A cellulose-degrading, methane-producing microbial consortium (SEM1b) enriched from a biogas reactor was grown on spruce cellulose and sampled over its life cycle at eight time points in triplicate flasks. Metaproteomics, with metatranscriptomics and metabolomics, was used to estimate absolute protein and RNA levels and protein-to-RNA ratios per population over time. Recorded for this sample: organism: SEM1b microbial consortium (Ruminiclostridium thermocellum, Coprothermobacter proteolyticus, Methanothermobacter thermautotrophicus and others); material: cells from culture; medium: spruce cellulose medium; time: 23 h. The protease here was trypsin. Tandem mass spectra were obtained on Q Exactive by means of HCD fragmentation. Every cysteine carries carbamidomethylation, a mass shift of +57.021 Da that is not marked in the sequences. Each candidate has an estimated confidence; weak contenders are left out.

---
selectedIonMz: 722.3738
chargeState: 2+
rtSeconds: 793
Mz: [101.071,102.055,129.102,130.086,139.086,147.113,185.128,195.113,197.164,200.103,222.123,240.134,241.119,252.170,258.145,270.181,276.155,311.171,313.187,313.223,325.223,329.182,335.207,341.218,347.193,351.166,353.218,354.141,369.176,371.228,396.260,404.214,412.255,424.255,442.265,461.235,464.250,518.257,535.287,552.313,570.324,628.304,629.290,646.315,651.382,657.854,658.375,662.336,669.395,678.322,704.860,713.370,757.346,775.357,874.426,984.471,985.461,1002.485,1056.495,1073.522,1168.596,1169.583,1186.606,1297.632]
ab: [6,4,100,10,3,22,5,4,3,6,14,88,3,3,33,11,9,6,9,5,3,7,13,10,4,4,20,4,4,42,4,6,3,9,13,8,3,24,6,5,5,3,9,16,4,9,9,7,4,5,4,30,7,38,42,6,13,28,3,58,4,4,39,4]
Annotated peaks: 147.113 [y1]; 276.155 [y2]; 347.193 [y3]; 404.214 [y4]; 461.235 [y5]; 518.257 [y6]; 646.315 [y7]; 775.357 [y8]; 874.426 [y9]; 1002.485 [y10]; 1073.522 [y11]; 1186.606 [y12]; 657.854 [y13^2]; 258.145 [b2]; 371.228 [b3]; 442.265 [b4]; 570.324 [b5]; 669.395 [b6]; 1168.596 [b12]; 1297.632 [b13]; 129.102 [y1-H2O]; 130.086 [y1-NH3]; 329.182 [y3-H2O]; 628.304 [y7-H2O]; 629.290 [y7-NH3]; 757.346 [y8-H2O]; 984.471 [y10-H2O]; 985.461 [y10-NH3]; 1056.495 [y11-NH3]; 1169.583 [y12-NH3]; 240.134 [b2-H2O]; 241.119 [b2-NH3]; 353.218 [b3-H2O]; 424.255 [b4-H2O]; 552.313 [b5-H2O]; 651.382 [b6-H2O]; 102.055 [a1]; 713.370 [prec-H2O^2]; 185.128 [int. LA]; 200.103 [int. AQ]; 313.187 [int. LAQ]; 313.223 [int. KLA]; 412.255 [int. LAQV]; 101.071 [immonium Q]
Interpretation: EKLAQVEQGGGAEK
Match probability: 99%
Mods: none
Chemical formula: C60H102N18O23
Theoretical neutral mass: 1442.7365 Da
Share of listed intensity explained: 86%
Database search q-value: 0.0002
Protein match: Carboxyl transferase (Cthe_0699, A3DDA5)
Protein positions: 12-25